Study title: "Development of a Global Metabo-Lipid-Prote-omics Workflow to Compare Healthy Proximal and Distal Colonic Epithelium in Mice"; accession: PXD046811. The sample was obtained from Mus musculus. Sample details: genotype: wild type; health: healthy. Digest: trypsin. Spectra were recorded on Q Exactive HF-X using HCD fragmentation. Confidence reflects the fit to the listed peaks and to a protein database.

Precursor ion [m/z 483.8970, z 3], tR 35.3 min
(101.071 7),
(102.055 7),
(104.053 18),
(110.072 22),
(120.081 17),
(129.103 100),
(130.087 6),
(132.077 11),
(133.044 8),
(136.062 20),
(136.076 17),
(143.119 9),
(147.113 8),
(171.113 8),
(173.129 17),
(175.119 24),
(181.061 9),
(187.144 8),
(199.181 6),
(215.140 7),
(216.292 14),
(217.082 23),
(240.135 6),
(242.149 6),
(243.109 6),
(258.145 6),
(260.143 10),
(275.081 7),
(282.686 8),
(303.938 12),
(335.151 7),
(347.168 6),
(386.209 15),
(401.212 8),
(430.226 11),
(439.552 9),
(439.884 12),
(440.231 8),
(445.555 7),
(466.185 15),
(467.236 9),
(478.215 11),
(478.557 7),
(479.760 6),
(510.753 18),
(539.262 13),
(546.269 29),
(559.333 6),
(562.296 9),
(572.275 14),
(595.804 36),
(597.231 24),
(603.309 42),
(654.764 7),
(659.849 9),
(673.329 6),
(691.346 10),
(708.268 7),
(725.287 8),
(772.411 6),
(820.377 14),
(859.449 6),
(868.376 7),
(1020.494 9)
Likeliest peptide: DEKRPVQMMC[+57.0215]R
Probability: 99%
PTMs: carbamidomethylation on C10; Mass error: +0.4 ppm; Intensity explained: 25%; Bond coverage: 8 of 10; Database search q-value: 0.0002; Protein match: Leukocyte elastase inhibitor (Serpinb9, O08797); Neutral mass: 1448.669 Da; Residues whose order the peaks leave open: R4-V6
Fragment ions:
175.119 y1
335.151 y2
466.185 y3
597.231 y4
725.287 y5
539.262 y8++
603.309 y9++
445.555 y10+++
708.268 y5-NH3
217.082 a2
101.071 imm. Q
102.055 imm. E
104.053 imm. M
133.044 imm. C(cam)
Probable second peptide in the scan: MKVASLEESKGDR (3+), giving b2 260.143, y3 347.168, y5 562.296, y7 820.377, y9 1020.494